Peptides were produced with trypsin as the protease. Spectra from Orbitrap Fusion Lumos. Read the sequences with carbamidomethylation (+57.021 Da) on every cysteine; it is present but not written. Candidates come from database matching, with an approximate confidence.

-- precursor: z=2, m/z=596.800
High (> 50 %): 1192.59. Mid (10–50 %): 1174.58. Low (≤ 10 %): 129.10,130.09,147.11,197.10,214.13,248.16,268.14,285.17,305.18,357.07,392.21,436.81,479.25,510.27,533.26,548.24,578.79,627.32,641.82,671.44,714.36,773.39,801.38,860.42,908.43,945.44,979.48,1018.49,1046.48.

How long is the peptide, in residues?
It contains 13 residues.

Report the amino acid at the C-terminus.
Lysine, written K.

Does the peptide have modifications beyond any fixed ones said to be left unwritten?
No, none to report.

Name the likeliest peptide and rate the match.
GRAPSSASSSGTK
Confidence in the match: 99%

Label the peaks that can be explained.
147.11 y1; 248.16 y2; 305.18 y3; 392.21 y4; 479.25 y5; 908.43 y10; 979.48 y11; 214.13 b2; 285.17 b3; 627.32 b7; 714.36 b8; 801.38 b9; 945.44 b11; 1046.48 b12; 130.09 y1-17; 197.10 b2-17; 268.14 b3-17; 773.39 a9; 1018.49 a12; 1192.59 p